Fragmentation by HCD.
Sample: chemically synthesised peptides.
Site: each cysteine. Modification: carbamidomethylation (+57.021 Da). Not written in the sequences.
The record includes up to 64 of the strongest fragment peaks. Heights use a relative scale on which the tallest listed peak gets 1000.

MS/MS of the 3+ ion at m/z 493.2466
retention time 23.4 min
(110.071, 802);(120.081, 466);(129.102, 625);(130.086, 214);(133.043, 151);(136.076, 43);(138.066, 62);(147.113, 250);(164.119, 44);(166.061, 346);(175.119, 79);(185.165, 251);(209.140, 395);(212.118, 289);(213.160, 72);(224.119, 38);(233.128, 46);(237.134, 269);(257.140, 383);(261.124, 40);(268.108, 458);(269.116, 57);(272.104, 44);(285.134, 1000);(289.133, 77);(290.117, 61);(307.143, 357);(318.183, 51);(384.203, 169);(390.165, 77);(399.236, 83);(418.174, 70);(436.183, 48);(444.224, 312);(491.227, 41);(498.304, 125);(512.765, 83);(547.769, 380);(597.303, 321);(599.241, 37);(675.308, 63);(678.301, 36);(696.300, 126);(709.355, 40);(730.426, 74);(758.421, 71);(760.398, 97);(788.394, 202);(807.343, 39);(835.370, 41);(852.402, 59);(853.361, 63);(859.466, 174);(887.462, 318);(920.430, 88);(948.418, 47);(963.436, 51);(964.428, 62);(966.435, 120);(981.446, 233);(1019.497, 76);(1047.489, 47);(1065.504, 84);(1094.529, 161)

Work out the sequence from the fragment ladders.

From precursor m/z 493.2466 and charge 3+, the neutral mass comes to 1476.718 Da.

From a start of water plus a proton (19.018), the y ions read from the C-terminal end:
y1 147.113: +128.095 = K
y2 307.143: +160.030 = C(+57.02)
y3 436.183: +129.040 = E
y5 696.300: +260.117 = tentatively L/I + M(+15.99), or P + Y, order unknown
y6 852.402: +156.102 = R
y7 981.446: +129.044 = E
y8 1094.529: +113.083 = L/I
Taking the last y ion from MH+ leaves 383.20 = a gap of unknown composition

From a start of one proton (1.007), the b ions read from the N-terminal end:
b2 285.134: +284.127 = tentatively F + H, order unknown
b3 384.203: +99.069 = V

That gives [284.127 Da]VLER[260.117 Da]ECK; these steps do not settle the rest. L = Leu or Ile.

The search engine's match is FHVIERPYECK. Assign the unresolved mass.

284.127: FH, 284.127 by calculation
260.117: PY, 260.116 by calculation
The whole peptide comes to 1476.718 Da, against 1476.718 measured.

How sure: very high
Matched peaks: immonium H 110.071, immonium F 120.081, y1-H2O 129.102, y1-NH3 130.086, immonium C(cam) 133.043, immonium Y 136.076, y1 147.113, internal-VI-CO 185.165, internal-HV-CO 209.140, internal-VI 213.160, internal-PY-CO 233.128, internal-HV 237.134, a2 257.140, internal-PY 261.124, b2 285.134, y2-H2O 289.133, y2-NH3 290.117, y2 307.143, b3 384.203, internal-PYE 390.165, internal-IER 399.236, y3-H2O 418.174, y3 436.183, y10+++ 444.224, y7++ 491.227, internal-VIER 498.304, y8++ 547.769, y9++ 597.303, y5 696.300, y6-NH3 835.370, y6 852.402, y7-H2O 963.436, y7-NH3 964.428, y7 981.446, y8 1094.529